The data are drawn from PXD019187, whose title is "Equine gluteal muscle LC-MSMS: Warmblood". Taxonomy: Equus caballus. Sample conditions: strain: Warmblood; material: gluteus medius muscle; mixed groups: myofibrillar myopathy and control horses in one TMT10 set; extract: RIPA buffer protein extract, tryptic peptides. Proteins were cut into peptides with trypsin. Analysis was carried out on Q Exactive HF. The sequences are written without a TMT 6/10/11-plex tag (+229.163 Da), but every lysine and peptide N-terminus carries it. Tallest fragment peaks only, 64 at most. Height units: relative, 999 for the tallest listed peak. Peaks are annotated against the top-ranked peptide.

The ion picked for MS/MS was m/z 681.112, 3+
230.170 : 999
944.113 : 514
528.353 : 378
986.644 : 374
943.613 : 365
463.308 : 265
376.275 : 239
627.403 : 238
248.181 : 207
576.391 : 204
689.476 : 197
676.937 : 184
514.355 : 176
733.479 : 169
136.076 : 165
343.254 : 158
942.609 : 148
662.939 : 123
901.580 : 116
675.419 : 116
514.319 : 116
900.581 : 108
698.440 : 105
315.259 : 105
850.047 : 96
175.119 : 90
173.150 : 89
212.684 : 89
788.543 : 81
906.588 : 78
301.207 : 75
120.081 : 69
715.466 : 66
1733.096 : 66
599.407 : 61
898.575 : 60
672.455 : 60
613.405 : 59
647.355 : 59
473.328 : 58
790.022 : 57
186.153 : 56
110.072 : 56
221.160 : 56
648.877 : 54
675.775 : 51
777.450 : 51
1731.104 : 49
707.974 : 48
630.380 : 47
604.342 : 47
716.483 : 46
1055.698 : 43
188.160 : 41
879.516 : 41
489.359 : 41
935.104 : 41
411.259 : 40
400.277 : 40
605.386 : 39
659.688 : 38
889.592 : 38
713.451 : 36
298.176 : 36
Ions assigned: 230.17 [whole tag]; 298.18 [int PTV]; 315.26 [a1]; 343.25 [b1]; 376.28 [y1]; 400.28 [b2]; 411.26 [int PTVI]; 463.31 [y2]; 514.32 [b3]; 528.35 [b6^2]; 576.39 [y3]; 599.41 [a4]; 627.40 [b4]; 672.46 [y8^2]; 676.94 [b9^2]; 689.48 [y4]; 698.44 [b5]; 707.97 [y9^2]; 733.48 [b10^2]; 788.54 [y5]; 790.02 [b11^2]; 850.05 [y12^2]; 889.59 [y6]; 986.64 [y7]; 1055.70 [b6]
Top candidate: LGNLAKPTVIISK, 99%
Mods: only the fixed ones; Formula: C86[13C]12H172N19[15N]3O23; Calculated monoisotopic mass: 2040.3279 Da; Matched intensity: 54%; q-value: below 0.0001; Protein match: Peripheral myelin protein 2 (PMP2, F7BLJ9); Taxon: Equus caballus; Observed mass: 2040.314 Da; Residues the ladder does not order: none